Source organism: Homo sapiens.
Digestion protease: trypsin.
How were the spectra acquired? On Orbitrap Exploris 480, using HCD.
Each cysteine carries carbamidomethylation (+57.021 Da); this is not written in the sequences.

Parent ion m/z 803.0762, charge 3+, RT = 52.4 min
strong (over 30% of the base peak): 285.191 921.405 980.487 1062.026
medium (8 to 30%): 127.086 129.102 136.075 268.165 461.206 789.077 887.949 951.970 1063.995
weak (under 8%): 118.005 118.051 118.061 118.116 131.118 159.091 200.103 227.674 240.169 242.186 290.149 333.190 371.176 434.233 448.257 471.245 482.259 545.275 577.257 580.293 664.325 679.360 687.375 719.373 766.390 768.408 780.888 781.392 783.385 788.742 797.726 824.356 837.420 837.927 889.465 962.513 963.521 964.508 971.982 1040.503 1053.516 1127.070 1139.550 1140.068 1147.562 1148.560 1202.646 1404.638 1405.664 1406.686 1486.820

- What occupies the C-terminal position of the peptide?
  Arginine, symbol R.

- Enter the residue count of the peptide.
  The peptide has 20 residues.

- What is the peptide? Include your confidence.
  {"LK[Carbamyl]YGQTIRPICLPCTEGTTR": "90%"}

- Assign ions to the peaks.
  434.233  y4
664.325  y6 +TE
824.356  y7 +C
921.405  y8 +P
461.206  y8(2+)
1404.638  y12
780.888  y13(2+) +R
837.420  y14(2+) +I
887.949  y15(2+) +T
951.970  y16(2+) +Q
980.487  y17(2+) +G
1062.026  y18(2+) +Y
1147.562  y19(2+) +K[Carbamyl]
285.191  b2 +LK[Carbamyl]
448.257  b3 +Y
687.375  b11(2+)
1486.820  b12 +L
545.275  y5-H2O
971.982  y17-NH3(2+)
1053.516  y18-NH3(2+)
268.165  b2-NH3
371.176  int PIC
136.075  Imm-Y
781.392  y13(2+) M+1
837.927  y14(2+) M+1

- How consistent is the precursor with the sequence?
  The calculated m/z comes out at 803.0789, for an error of -3.3 ppm.

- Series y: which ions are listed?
  y4, y6, y7, y8, y12, y13, y14, y15, y16, y17, y18 and y19.

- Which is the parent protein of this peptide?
  Complement factor B (CFB, P00751), residues 586 to 605.

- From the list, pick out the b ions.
  b2, b3, b11 and b12.